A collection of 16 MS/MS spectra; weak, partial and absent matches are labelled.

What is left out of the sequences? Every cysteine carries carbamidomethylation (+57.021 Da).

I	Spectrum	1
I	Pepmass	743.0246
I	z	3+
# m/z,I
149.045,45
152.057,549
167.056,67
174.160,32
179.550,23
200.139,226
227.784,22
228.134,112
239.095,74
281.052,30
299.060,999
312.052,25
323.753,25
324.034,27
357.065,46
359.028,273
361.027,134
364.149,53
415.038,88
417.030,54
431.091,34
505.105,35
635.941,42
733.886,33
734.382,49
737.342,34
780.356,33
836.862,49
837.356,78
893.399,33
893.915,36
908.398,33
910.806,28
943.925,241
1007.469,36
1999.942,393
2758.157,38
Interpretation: NIITLGDDEDDAPEVGNQRR - tentative, 60%
Fragment assignments: {"a2": 200.139, "b2": 228.134, "prec-NH3 3+": 737.342, "y15 2+": 836.862, "y15 2+ isotope": 837.356, "y16 2+": 893.399, "y17 2+": 943.925, "y18": 1999.942}

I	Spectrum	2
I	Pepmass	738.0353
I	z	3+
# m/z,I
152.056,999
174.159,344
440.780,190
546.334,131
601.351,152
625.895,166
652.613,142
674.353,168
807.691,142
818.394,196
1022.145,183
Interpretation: DSEGNTHIVVAGLTGSPAEVMK - tentative, 60%
Fragment assignments: {"y6": 674.353, "y8": 818.394}

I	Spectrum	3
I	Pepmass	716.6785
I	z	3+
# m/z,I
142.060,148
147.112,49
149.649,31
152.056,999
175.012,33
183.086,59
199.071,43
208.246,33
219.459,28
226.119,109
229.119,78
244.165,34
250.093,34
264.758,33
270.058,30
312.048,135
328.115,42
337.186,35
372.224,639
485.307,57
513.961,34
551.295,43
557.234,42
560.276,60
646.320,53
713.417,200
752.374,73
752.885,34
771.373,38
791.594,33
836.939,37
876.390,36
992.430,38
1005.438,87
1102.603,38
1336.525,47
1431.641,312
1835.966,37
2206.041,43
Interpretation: KLSSDEESEESDVEVLPQK - fairly confident, 90%
Fragment assignments: {"y1": 147.112, "y3": 372.224, "y4": 485.307, "y6": 713.417, "b8": 876.390, "b9": 1005.438, "b12": 1336.525}

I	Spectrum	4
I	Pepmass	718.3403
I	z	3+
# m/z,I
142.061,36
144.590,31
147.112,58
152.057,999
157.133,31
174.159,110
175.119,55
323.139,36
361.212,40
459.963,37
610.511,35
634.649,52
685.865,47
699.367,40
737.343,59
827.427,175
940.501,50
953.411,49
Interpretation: KLQEAQELMETDGDEFAAK - fairly confident, 90%
Fragment assignments: {"y1": 147.112, "y7": 737.343, "b7": 827.427, "b8": 940.501, "y9": 953.411}

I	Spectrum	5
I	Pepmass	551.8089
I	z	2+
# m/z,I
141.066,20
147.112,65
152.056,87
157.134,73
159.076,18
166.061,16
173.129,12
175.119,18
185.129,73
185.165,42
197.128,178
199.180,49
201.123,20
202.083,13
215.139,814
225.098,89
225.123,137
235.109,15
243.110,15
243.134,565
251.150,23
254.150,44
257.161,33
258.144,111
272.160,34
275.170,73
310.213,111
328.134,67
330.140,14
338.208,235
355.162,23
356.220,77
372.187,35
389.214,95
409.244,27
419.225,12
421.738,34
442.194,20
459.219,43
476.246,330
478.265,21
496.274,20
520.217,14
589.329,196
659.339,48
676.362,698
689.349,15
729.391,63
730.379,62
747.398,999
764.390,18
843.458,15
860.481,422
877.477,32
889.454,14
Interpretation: ELIASLSNQK - confident, 99%
Fragment assignments: {"internal AS-H2O": 141.066, "y1": 147.112, "internal IA-CO": 157.134, "internal AS": 159.076, "internal SL-CO": 173.129, "internal IA": 185.129, "internal SL": 201.123, "internal SN": 202.083, "a2": 215.139, "b2-H2O": 225.123, "internal NQ": 243.110, "b2": 243.134, "internal IAS-H2O": 254.150, "y2-H2O": 257.161, "y2-NH3": 258.144, "internal IAS": 272.160, "y2": 275.170, "internal SNQ": 330.140, "b3-H2O": 338.208, "b3": 356.220, "y3-NH3": 372.187, "y3": 389.214, "b4-H2O": 409.244, "y8-H2O 2+": 421.738, "y4-NH3": 459.219, "y4": 476.246, "b5-H2O": 496.274, "y5": 589.329, "y6-NH3": 659.339, "y6": 676.362, "y7-H2O": 729.391, "y7-NH3": 730.379, "y7": 747.398, "y8-NH3": 843.458, "y8": 860.481}

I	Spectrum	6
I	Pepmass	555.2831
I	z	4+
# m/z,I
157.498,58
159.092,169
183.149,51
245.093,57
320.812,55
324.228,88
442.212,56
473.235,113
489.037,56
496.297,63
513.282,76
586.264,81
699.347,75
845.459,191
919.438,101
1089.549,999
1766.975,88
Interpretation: DVSHFLYGPLPM(ox)YSVHALR - fairly confident, 90%
Fragment assignments: {"internal PM(ox)": 245.093, "y4": 496.297, "b5": 586.264, "b6": 699.347, "y7": 845.459, "b8": 919.438, "y9": 1089.549}

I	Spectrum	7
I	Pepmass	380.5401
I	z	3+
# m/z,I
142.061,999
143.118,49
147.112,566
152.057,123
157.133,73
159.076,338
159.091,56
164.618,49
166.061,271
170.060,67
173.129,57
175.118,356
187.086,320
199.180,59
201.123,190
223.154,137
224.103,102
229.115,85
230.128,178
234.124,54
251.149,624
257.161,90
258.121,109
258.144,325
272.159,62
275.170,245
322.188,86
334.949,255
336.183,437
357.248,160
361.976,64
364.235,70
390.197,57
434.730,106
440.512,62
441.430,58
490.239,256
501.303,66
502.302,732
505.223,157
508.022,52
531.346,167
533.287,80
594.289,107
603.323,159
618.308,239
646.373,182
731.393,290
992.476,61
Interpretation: SAIHLLDDQK - confident, 99%
Fragment assignments: {"y1": 147.112, "b2": 159.076, "y3-NH3 2+": 187.086, "y2-H2O": 257.161, "y2-NH3": 258.144, "b3": 272.159, "y2": 275.170, "internal AIH": 322.188, "internal IHL": 364.235, "y3": 390.197, "y7 2+": 434.730, "y4": 505.223, "y5": 618.308, "y6": 731.393}

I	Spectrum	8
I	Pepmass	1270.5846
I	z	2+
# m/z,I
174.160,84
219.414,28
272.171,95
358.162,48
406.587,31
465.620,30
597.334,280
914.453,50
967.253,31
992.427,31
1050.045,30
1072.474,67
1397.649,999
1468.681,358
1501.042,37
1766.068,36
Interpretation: DELAGETENIAPEGAESTEPEVPR - fairly confident, 90%
Fragment assignments: {"y2": 272.171, "b3": 358.162, "y5": 597.334, "y8": 914.453, "b10": 1072.474, "y13": 1397.649, "y14": 1468.681}

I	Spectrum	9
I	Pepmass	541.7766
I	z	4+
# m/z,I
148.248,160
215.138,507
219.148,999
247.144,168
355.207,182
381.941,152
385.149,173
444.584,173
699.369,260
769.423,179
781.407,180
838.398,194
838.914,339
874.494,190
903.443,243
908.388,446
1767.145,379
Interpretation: VFLENVIRDAVTYCEHAK - fairly confident, 90%
Fragment assignments: {"a2": 219.148, "b2": 247.144, "y3": 355.207, "y13 2+": 781.407, "y14 2+": 838.398, "y7": 908.388}

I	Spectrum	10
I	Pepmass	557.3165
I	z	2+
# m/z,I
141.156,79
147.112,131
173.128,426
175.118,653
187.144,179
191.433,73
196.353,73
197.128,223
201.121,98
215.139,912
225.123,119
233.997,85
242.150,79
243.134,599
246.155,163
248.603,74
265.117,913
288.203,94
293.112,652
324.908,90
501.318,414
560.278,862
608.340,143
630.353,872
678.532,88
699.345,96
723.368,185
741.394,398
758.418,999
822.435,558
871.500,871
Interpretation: ELLQENVIR - confident, 99%
Fragment assignments: {"y1": 175.118, "a2": 215.139, "b2-H2O": 225.123, "internal LQ": 242.150, "b2": 243.134, "y2": 288.203, "y4": 501.318, "y5": 630.353, "y6-NH3": 741.394, "y6": 758.418, "y7": 871.500}

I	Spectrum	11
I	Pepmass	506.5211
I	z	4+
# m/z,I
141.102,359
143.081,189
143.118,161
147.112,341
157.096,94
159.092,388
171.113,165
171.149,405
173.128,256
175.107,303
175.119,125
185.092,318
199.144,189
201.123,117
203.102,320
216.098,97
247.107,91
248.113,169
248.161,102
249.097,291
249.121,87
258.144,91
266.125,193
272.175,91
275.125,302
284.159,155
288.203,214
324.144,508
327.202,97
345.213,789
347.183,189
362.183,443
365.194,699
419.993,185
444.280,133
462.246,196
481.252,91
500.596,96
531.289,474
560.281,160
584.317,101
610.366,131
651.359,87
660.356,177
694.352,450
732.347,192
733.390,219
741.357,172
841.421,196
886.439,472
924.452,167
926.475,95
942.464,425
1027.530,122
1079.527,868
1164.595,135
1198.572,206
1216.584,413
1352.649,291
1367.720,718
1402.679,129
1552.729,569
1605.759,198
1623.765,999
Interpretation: QHVPPPPRPEDLSEVPTK - confident, 99%
Fragment assignments: {"y1": 147.112, "b2-H2O": 248.113, "y2": 248.161, "b2-NH3": 249.097, "b2": 266.125, "y3-H2O": 327.202, "y3": 345.213, "b3-H2O": 347.183, "b3": 365.194, "y4": 444.280, "b4": 462.246, "y6": 660.356, "y12": 1367.720}

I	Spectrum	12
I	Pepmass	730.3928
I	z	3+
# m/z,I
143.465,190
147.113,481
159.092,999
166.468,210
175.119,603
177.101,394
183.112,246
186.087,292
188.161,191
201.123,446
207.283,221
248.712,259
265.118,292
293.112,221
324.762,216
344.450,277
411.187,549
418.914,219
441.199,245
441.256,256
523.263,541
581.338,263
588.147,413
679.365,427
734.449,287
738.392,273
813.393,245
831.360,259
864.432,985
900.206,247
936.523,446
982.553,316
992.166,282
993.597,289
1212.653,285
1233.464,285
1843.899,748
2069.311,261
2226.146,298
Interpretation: GQVRPPNDLTETFIFDLVK - fairly confident, 90%
Fragment assignments: {"y1": 147.113, "b2": 186.087, "b4": 441.256, "y6": 734.449, "b8": 864.432, "y8": 982.553, "y10": 1212.653}

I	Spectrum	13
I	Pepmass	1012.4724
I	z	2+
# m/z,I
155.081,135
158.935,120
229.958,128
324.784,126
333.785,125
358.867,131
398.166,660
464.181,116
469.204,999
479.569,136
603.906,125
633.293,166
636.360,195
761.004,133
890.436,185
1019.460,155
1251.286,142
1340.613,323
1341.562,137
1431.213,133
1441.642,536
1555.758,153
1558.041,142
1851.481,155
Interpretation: GPAGDAGSPGQPGHPGSPGNPGR - tentative, 60%
Fragment assignments: {"b2": 155.081, "b5": 398.166, "b6": 469.204, "b15-H2O 2+": 633.293, "b16": 1340.613}

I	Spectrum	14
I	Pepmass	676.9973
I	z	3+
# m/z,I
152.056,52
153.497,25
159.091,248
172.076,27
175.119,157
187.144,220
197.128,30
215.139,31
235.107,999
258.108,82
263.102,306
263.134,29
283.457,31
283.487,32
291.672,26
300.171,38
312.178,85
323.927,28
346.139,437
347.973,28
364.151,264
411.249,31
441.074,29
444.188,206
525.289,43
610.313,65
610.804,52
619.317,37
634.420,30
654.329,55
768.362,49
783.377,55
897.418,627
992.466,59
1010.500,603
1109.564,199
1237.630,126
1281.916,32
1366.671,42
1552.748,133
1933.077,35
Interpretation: DFTLWEQVLNEENVHR - confident, 99%
Fragment assignments: {"imm W": 159.091, "y1": 175.119, "internal TL-CO": 187.144, "internal TL-H2O": 197.128, "internal TL": 215.139, "a2": 235.107, "internal EQ": 258.108, "b2": 263.102, "internal LW": 300.171, "y2": 312.178, "b3-H2O": 346.139, "b3": 364.151, "y3": 411.249, "internal WEQ": 444.188, "y4": 525.289, "y10-H2O 2+": 610.313, "y10-NH3 2+": 610.804, "y10 2+": 619.317, "y5": 654.329, "y12-NH3 2+": 768.362, "y6": 783.377, "y7": 897.418, "y8": 1010.500, "y9": 1109.564, "y10": 1237.630, "y11": 1366.671, "y12": 1552.748}

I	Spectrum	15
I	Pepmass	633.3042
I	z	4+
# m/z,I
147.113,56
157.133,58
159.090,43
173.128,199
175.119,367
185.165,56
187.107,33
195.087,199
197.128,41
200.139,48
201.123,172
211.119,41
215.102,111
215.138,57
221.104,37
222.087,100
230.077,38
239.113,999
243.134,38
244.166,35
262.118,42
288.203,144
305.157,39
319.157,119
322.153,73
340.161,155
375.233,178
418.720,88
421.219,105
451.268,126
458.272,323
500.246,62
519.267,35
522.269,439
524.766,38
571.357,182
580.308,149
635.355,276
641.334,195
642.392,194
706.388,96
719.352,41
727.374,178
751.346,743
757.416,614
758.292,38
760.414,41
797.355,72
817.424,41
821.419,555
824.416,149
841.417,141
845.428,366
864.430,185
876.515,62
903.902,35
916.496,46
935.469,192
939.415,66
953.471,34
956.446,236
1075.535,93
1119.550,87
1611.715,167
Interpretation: THTVTSGVAHGAFDNDVDALM(ox)SLR - fairly confident, 90%
Fragment assignments: {"y1": 175.119, "a2": 211.119, "b2-H2O": 221.104, "b2": 239.113, "y2": 288.203, "b6-H2O 2+": 305.157, "b3-H2O": 322.153, "b3": 340.161, "y3": 375.233, "b9-H2O 2+": 418.720, "b4-H2O": 421.219, "y4-CH4SO": 458.272, "y4": 522.269, "b11 2+": 524.766, "y5-CH4SO": 571.357, "y5": 635.355, "y6-CH4SO": 642.392, "y6": 706.388, "y7-CH4SO": 757.416, "b16-NH3 2+": 797.355, "y7": 821.419, "b18-H2O 2+": 903.902, "b19-H2O 2+": 939.415, "b12": 1119.550}

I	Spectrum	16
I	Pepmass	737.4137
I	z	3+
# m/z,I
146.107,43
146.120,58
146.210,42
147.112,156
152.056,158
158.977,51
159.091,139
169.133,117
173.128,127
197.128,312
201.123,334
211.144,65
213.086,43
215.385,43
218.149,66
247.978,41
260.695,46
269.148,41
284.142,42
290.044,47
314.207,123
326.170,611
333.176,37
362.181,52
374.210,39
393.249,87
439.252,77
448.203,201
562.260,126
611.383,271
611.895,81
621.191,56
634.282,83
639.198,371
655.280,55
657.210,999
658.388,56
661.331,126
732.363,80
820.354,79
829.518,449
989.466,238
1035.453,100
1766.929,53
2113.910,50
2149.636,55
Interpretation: (pyro)-QHLAEVAQEPPVVPIYPVIK - fairly confident, 90%
Fragment assignments: {"y1": 147.112, "b3": 362.181, "internal PPVV": 393.249, "b5": 562.260, "y11 2+": 611.383, "b6": 661.331, "b7": 732.363, "y7": 829.518, "b9": 989.466}

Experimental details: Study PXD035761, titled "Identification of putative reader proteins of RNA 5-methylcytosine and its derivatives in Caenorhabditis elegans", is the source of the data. Origin (species): Caenorhabditis elegans. RNA pulldown study to find proteins that read 5-methylcytosine (m5C) and its oxidised derivatives (hm5C, hm5Cm, f5C) in C. elegans. Biotinylated RNA baits carrying modified cytosines in single-strand, double-strand and loop contexts were incubated with whole-worm lysates from gravid adults, with beads-only and unmodified-C baits as controls, in biological triplicate. Whole-worm lysate pulldown with biotinylated modified RNA baits; TCEP reduction, iodoacetamide alkylation, Lys-C/trypsin digestion, C18 desalting; nano RP-LC (50 cm EASY-Spray C18, 4 h gradient) on Q Exactive, DDA top-15 HCD; MaxQuant, iBAQ. Digestion enzyme: trypsin. Analysis was carried out on Q Exactive. Note that fragments of known charge are reported as if singly charged.